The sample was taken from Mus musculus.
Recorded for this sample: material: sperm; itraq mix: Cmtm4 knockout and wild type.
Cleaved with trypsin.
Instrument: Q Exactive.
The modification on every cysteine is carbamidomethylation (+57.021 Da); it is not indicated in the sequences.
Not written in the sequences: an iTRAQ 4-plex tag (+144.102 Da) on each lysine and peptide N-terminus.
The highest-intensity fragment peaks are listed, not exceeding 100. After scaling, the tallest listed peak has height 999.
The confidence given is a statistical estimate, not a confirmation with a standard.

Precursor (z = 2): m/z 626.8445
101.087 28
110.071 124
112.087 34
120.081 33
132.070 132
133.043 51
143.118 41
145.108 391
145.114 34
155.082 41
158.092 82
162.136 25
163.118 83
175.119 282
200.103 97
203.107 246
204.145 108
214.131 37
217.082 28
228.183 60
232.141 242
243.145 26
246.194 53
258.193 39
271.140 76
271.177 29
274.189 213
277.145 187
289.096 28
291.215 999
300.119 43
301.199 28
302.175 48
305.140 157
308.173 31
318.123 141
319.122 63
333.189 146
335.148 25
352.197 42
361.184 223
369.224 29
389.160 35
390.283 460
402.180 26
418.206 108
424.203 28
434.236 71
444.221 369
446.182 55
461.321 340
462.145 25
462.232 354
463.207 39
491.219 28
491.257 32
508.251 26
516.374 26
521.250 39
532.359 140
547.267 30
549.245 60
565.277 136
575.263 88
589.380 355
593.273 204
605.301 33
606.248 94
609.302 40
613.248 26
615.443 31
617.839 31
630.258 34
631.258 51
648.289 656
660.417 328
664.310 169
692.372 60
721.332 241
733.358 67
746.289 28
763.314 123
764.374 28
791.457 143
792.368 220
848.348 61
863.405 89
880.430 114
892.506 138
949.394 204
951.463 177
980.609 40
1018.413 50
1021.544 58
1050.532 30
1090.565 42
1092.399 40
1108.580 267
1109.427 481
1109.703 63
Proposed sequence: SETMAGAAVK
Estimated probability: 99%
PTMs: only the fixed ones; Molecular formula: C47[13C]6H93N13[15N]2O17S; Calculated monoisotopic mass: 1251.6737 Da; Precursor error: +0.6 ppm; Intensity explained: 53%; Bonds covered: 9 of 9; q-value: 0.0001; Protein's organism: Mus musculus; Measured neutral mass: 1251.674 Da; Cleavage: one end was not made by the enzyme
Labelled peaks: 291.22 y1, 390.28 y2, 461.32 y3, 532.36 y4, 589.38 y5, 660.42 y6, 791.46 y7, 892.51 y8, 1021.54 y9, 232.14 b1, 361.18 b2, 462.23 b3, 593.27 b4, 664.31 b5, 721.33 b6, 792.37 b7, 863.41 b8, 274.19 y1-NH3, 444.22 b3-H2O, 575.26 b4-H2O, 204.15 a1, 333.19 a2, 434.24 a3, 565.28 a4, 764.37 a7, 617.84 parent-H2O++, 200.10 AGA internal, 271.14 AGAA internal, 145.11 tag ion